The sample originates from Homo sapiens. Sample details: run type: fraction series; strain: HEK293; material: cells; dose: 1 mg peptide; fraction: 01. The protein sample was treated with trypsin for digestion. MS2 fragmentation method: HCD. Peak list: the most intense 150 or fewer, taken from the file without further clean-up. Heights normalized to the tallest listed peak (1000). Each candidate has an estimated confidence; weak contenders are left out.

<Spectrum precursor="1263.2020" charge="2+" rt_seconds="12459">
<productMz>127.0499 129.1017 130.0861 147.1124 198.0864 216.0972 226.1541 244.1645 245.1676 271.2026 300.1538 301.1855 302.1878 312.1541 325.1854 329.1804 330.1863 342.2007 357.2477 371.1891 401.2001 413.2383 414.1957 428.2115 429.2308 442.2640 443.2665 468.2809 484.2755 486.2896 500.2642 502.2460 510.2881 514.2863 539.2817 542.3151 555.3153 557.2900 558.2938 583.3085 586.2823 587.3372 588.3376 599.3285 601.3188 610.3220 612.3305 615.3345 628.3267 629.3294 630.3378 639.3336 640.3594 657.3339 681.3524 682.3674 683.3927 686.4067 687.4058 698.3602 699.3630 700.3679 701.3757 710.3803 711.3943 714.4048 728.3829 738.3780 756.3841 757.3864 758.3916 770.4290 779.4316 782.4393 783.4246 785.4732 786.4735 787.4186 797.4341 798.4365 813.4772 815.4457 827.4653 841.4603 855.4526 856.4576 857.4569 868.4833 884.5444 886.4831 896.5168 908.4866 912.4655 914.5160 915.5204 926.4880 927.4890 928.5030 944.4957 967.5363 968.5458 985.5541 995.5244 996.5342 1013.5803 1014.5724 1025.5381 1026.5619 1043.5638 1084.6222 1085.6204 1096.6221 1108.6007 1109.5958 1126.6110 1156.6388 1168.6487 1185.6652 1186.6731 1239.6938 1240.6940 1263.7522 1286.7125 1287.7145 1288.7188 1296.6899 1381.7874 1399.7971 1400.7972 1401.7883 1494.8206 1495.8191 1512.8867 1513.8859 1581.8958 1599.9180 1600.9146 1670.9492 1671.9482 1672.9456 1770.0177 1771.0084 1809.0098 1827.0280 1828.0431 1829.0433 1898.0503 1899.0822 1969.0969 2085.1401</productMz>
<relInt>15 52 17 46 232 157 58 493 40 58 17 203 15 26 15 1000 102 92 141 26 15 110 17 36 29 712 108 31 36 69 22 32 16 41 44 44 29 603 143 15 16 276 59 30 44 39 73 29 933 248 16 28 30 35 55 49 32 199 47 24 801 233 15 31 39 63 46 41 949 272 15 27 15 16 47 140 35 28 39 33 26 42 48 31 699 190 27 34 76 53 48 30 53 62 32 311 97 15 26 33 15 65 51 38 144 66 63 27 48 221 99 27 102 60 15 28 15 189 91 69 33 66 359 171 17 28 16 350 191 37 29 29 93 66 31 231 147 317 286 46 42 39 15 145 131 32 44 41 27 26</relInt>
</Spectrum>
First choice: [+43.0058]-TALLDAAGVASLLTTAEVVVTEIPK (0.99)
Mods: carbamylation on the N-terminus
Explained intensity: 86%
Matched peaks: 129.1017 (y1-H2O), 130.0861 (y1-NH3), 147.1124 (y1), 198.0864 (b2-H2O), 216.0972 (b2), 226.1541 (y2-H2O), 244.1645 (y2), 245.1676 (y2 13C), 300.1538 (internal LDA), 301.1855 (a3), 302.1878 (a3 13C), 329.1804 (b3), 330.1863 (b3 13C), 342.2007 (internal LLD), 357.2477 (y3), 371.1891 (internal LDAA), 401.2001 (internal TAEV), 413.2383 (internal ALLD), 429.2308 (internal VVTE), 442.2640 (b4), 443.2665 (b4 13C), 468.2809 (y4-H2O), 486.2896 (y4), 539.2817 (b5-H2O), 557.2900 (b5), 558.2938 (b5 13C), 587.3372 (y5), 588.3376 (y5 13C), 610.3220 (b6-H2O), 628.3267 (b6), 629.3294 (b6 13C), 630.3378 (b6 13C2), 681.3524 (b7-H2O), 686.4067 (y6), 687.4058 (y6 13C), 699.3630 (b7), 700.3679 (b7 13C), 701.3757 (b7 13C2), 738.3780 (b8-H2O), 756.3841 (b8), 757.3864 (b8 13C), 758.3916 (b8 13C2), 785.4732 (y7), 786.4735 (y7 13C), 827.4653 (y16-NH3(2+)), 855.4526 (b9), 856.4576 (b9 13C), 857.4569 (b9 13C2), 884.5444 (y8), 908.4866 (b10-H2O), 926.4880 (b10), 927.4890 (b10 13C), 1013.5803 (y9), 1084.6222 (y10), 1085.6204 (y10 13C), 1108.6007 (b12-H2O), 1109.5958 (b12-H2O 13C), 1126.6110 (b12), 1168.6487 (y11-NH3), 1185.6652 (y11), 1186.6731 (y11 13C), 1239.6938 (b13), 1240.6940 (b13 13C), 1286.7125 (y12), 1287.7145 (y12 13C), 1288.7188 (y12 13C2), 1381.7874 (y13-H2O), 1399.7971 (y13), 1400.7972 (y13 13C), 1494.8206 (b16-H2O), 1495.8191 (b16-H2O 13C), 1512.8867 (y14), 1513.8859 (y14 13C), 1581.8958 (y15-H2O), 1599.9180 (y15), 1600.9146 (y15 13C), 1670.9492 (y16), 1671.9482 (y16 13C), 1672.9456 (y16 13C2), 1770.0177 (y17), 1771.0084 (y17 13C), 1827.0280 (y18), 1828.0431 (y18 13C), 1829.0433 (y18 13C2), 1969.0969 (y20)